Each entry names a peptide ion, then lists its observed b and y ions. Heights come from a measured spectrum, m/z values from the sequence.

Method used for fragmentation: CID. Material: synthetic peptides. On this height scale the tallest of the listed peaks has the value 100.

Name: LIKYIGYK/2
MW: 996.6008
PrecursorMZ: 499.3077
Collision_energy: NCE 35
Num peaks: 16
147.1128 2 y1
227.1754 9 b2
310.1761 2 y2
355.2704 2 b3
367.1976 9 y3
386.2236 65 y6 2+
426.2549 2 b7 2+
442.7657 15 y7 2+
480.2816 17 y4
518.3337 5 b4
631.4178 5 b5
643.3450 40 y5
688.4392 3 b6
771.4399 100 y6
851.5026 10 b7
884.5240 6 y7

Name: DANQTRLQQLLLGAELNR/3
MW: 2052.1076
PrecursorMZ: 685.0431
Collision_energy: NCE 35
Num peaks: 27
289.1619 8 y2
386.7192 2 y7 2+
402.2459 11 y3
443.2613 1 y8 2+
499.8033 2 y9 2+
528.2651 6 b9 2+
531.2885 17 y4
584.8071 29 b10 2+
602.3256 25 y5
627.8619 9 y11 2+
641.3491 100 b11 2+
659.3471 100 y6
697.8912 68 b12 2+
726.4019 44 b13 2+
762.4545 33 y13 2+
772.4312 40 y7
799.4057 3 b7
812.9783 3 y14 2+
826.4418 29 b15 2+
882.9838 35 b16 2+
885.5153 6 y8
927.4643 2 b8
940.0052 11 b17 2+
998.5993 2 y9
1055.5228 1 b9
1168.6069 2 b10
1281.6909 3 b11

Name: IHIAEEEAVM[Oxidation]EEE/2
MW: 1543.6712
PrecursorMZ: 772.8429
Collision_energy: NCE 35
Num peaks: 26
277.1030 8 y2
364.2343 3 b3
406.1456 21 y3
435.2714 3 b4
447.2218 2 b8 2+
496.7560 1 b9 2+
553.1810 42 y4
564.3140 11 b5
570.2737 7 b10 2+
634.7950 17 b11 2+
652.2495 12 y5
693.3566 13 b6
699.3163 92 b12 2+
716.3008 2 y12 2+
723.2866 16 y6
822.3992 23 b7
852.3292 7 y7
893.4363 30 b8
981.3717 7 y8
992.5048 100 b9
1110.4143 4 y9
1139.5402 42 b10
1181.4514 2 y10
1268.5828 24 b11
1294.5355 1 y11
1397.6254 3 b12

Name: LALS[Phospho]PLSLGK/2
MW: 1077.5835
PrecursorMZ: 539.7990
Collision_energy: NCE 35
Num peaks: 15
185.1284 13 b2
204.1343 9 y2
298.2125 4 b3
317.2183 11 y3
404.2504 18 y4
447.7384 100 y8 2+
465.2109 4 b4
483.2570 19 y9 2+
517.3344 2 y5
614.3872 35 y6
675.3477 2 b6
762.3798 1 b7
781.3856 26 y7
894.4696 35 y8
965.5067 7 y9

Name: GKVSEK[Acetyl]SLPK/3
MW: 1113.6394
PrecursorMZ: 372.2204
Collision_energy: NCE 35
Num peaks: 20
143.0997 2 b3 2+
147.1128 4 y1
186.1237 10 b2
222.6445 3 y4 2+
244.1656 29 y2
251.1370 3 b5 2+
285.1921 3 b3
307.6972 16 y5 2+
336.1898 32 b6 2+
357.2496 100 y3
379.7058 4 b7 2+
415.7346 5 y7 2+
436.2478 12 b8 2+
444.2816 39 y4
465.2687 13 y8 2+
484.7742 6 b9 2+
501.2667 31 b5
614.3872 6 y5
671.3723 2 b6
758.4043 3 b7

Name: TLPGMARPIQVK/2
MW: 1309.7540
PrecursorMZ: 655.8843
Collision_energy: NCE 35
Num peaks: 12
548.8184 100 y10 2+
571.2908 1 b6
582.8315 1 b11 2+
584.3766 2 y5
605.3605 2 y11 2+
727.3920 2 b7
811.5148 2 y7
937.5288 1 b9
999.5768 1 y9
1065.5874 2 b10
1096.6295 8 y10
1164.6558 2 b11

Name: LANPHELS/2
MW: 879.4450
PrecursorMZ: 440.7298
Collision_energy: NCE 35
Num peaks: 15
185.1284 42 b2
219.1339 4 y2
299.1714 17 b3
331.6665 2 b6 2+
348.6692 15 y6 2+
384.1878 8 y7 2+
388.2085 49 b7 2+
396.2242 4 b4
485.2354 24 y4
533.2831 5 b5
582.2882 48 y5
662.3256 7 b6
696.3311 100 y6
767.3682 16 y7
775.4097 13 b7

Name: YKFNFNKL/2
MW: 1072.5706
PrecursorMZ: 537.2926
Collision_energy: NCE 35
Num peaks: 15
260.1969 5 y2
277.1421 2 b4 2+
292.1656 32 b2
374.2398 6 y3
439.2340 13 b3
455.7609 17 y7 2+
471.7452 14 b7 2+
521.3082 9 y4
553.2769 4 b4
635.3511 21 y5
700.3453 6 b5
782.4196 100 y6
814.3882 13 b6
910.5145 3 y7
942.4832 8 b7

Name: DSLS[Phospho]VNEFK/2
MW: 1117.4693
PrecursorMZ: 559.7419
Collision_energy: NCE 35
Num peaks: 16
269.1370 2 y4 2+
294.1812 35 y2
316.1503 2 b3
318.6712 1 y5 2+
402.1704 27 y6 2+
423.2238 12 y3
458.7124 5 y7 2+
483.1487 10 b4
502.2285 100 y8 2+
537.2667 69 y4
582.2171 2 b5
636.3351 39 y5
696.2600 2 b6
825.3026 13 b7
916.4176 1 y7
972.3710 3 b8

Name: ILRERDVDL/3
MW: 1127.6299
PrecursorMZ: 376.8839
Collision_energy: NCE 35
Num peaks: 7
132.1019 4 y1
247.1288 1 y2
392.2272 2 b6 2+
441.7614 6 b7 2+
451.7382 3 y7 2+
499.2749 100 b8 2+
508.2802 3 y8 2+

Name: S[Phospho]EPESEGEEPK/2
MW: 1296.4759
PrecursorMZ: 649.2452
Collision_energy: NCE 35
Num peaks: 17
244.1656 13 y2
297.0482 5 b2
373.2082 8 y3
501.2247 100 y9 2+
502.2508 37 y4
523.1436 5 b4
559.2722 21 y5
565.7460 2 y10 2+
610.1756 12 b5
688.3148 7 y6
739.2182 4 b6
775.3469 16 y7
796.2397 1 b7
904.3894 4 y8
925.2823 3 b8
1001.4422 42 y9
1054.3248 6 b9

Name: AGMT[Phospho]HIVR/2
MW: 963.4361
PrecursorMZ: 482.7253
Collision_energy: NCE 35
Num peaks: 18
175.1190 29 y1
260.1064 4 b3
262.6688 4 y4 2+
274.1874 32 y2
289.5933 2 b5 2+
346.1353 2 b6 2+
353.1758 8 y5 2+
387.2714 23 y3
395.6695 7 b7 2+
418.6960 100 y6 2+
441.1204 18 b4
447.2068 38 y7 2+
524.3303 24 y4
578.1793 5 b5
691.2633 19 b6
705.3444 6 y5
790.3317 25 b7
836.3848 7 y6

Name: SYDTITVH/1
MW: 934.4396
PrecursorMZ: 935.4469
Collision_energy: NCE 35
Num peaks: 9
356.1928 100 y3
366.1296 33 b3
467.1772 50 b4
469.2769 25 y4
570.3246 92 y5
580.2613 42 b5
681.3090 79 b6
685.3515 38 y6
780.3774 88 b7